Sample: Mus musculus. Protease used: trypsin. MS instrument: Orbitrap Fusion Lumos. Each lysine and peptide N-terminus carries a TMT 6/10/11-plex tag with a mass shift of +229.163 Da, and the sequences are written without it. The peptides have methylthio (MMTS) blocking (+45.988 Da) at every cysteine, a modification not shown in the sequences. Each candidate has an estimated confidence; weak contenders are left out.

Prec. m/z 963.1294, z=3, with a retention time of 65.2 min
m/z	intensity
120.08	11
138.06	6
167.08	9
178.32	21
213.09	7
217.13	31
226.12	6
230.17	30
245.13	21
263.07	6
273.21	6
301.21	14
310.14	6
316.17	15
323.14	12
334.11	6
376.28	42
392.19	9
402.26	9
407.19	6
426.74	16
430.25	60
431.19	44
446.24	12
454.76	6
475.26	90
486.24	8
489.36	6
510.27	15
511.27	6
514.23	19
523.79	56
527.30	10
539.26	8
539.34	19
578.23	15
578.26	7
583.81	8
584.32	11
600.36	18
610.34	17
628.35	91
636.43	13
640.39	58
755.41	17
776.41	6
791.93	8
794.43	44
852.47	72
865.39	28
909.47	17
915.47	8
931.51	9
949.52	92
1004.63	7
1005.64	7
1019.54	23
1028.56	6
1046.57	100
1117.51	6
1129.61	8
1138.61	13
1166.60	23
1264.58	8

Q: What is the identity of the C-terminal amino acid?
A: Residue: lysine (K).

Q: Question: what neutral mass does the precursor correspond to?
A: Applying (m/z − 1.00728) × 3 yields 2886.366 Da.

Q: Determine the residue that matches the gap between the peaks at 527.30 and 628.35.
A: The gap amounts to 101.05; the matching residue is threonine (T) at residue mass 101.05.

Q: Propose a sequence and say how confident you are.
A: AEPTPS[+79.9663]PQFPFADM[+15.9949]PPPDTYK
Posterior probability: 0.98

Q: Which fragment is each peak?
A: 376.28 y1, 539.34 y2, 640.39 y3, 755.41 y4, 852.47 y5, 426.74 y5 2+, 949.52 y6, 475.26 y6 2+, 1046.57 y7, 523.79 y7 2+, 301.21 b1, 430.25 b2, 527.30 b3, 628.35 b4, 1117.51 b8, 1264.58 b9, 931.51 y6-H2O, 1028.56 y7-H2O, 1129.61 y8-CH4SO, 610.34 b4-H2O, 794.43 b6-H3PO4, 1019.54 b8-H3PO4, 1166.60 b9-H3PO4, 273.21 a1, 402.26 a2, 600.36 a4, 213.09 int. PD, 217.13 int. FP-CO, 226.12 int. PQ, 245.13 int. FP, 263.07 int. DM[+15.9949], 310.14 int. PPD, 316.17 int. PFA, 334.11 int. ADM[+15.9949], 392.19 int. FPF, 407.19 int. PPPD, 431.19 int. PFAD, 578.23 int. PFADM[+15.9949], 120.08 immonium F, 230.17 intact tag

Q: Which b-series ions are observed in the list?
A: b1, b2, b3, b4, b8 and b9.